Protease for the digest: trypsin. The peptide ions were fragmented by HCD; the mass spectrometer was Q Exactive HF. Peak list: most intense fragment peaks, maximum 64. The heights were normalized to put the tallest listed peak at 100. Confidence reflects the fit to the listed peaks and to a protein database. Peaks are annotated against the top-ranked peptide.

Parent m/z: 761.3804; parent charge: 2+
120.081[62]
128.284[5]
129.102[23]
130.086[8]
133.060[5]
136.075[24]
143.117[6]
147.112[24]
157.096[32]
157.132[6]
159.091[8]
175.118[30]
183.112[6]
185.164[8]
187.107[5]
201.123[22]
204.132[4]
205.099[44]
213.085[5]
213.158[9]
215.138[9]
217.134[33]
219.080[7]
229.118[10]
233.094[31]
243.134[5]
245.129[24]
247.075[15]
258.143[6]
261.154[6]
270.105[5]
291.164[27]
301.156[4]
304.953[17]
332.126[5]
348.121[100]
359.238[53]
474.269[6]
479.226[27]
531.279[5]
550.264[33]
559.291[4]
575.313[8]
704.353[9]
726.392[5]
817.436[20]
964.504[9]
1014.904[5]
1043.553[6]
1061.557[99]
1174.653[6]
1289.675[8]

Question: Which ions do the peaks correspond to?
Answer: 175.118 [y1+] | 359.238 [y3+] | 474.269 [y4+] | 575.313 [y5+] | 704.353 [y6+] | 817.436 [y7+] | 964.504 [y8+] | 1061.557 [y9+] | 531.279 [y9++] | 1289.675 [y11+] | 233.094 [b2+] | 348.121 [b3+] | 1043.553 [y9-H2O+] | 205.099 [a2+] | 201.123 [int(DL-CO)] | 215.138 [int(LE-CO)] | 217.134 [int(PF-CO)] | 219.080 [int(MD-CO)] | 229.118 [int(DL)] | 243.134 [int(LE)] | 245.129 [int(PF)] | 247.075 [int(MD)] | 120.081 [immonium F]

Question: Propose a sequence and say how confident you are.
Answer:
  TMDLPFLETN[+0.9840]ALR (0.99)

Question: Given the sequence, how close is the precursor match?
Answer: A theoretical m/z of 761.3845 puts the error at -5.4 ppm.